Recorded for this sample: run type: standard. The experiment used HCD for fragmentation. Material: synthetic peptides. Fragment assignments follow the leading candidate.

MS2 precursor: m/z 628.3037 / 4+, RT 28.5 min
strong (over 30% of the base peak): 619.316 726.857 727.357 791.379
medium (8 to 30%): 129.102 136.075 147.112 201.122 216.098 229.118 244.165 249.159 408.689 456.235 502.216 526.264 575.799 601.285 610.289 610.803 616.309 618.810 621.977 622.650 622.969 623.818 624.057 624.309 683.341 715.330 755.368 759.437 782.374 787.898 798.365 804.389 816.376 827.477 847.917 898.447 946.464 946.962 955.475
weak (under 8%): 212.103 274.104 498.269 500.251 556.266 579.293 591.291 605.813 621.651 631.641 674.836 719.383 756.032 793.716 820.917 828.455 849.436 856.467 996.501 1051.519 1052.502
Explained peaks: y1 = 147.11; y2 = 244.17; y9 = 1051.52; y9^2+ = 526.26; y10^2+ = 575.80; y11^2+ = 619.32; y12^2+ = 683.34; y13^2+ = 726.86; y14^2+ = 791.38; y15^2+ = 847.92; y16^2+ = 898.45; y17^2+ = 955.48; b2 = 229.12; b5 = 502.22; b6 = 601.29; b7 = 715.33; b8 = 816.38; y1-H2O = 129.10; y7-H2O = 849.44; y8-H2O = 946.46; y11-NH3^2+ = 610.80; y12-NH3^2+ = 674.84; y14-H2O^2+ = 782.37; y17-NH3^2+ = 946.96; y18-NH3^2+ = 996.50; b8-H2O = 798.37; a2 = 201.12; precursor-NH3^4+ = 624.06; int(NT) = 216.10; int(SDA) = 274.10; precursor-NH3^4+ M+1 = 624.31; y13^2+ M+1 = 727.36
Likeliest peptide: LDSDAVNTIESQSVSPDHNKEPK - 99%
PTMs: none
Calculated mass: 2509.1932 Da
Share of listed intensity explained: 66%
Precursor neutral mass: 2509.186 Da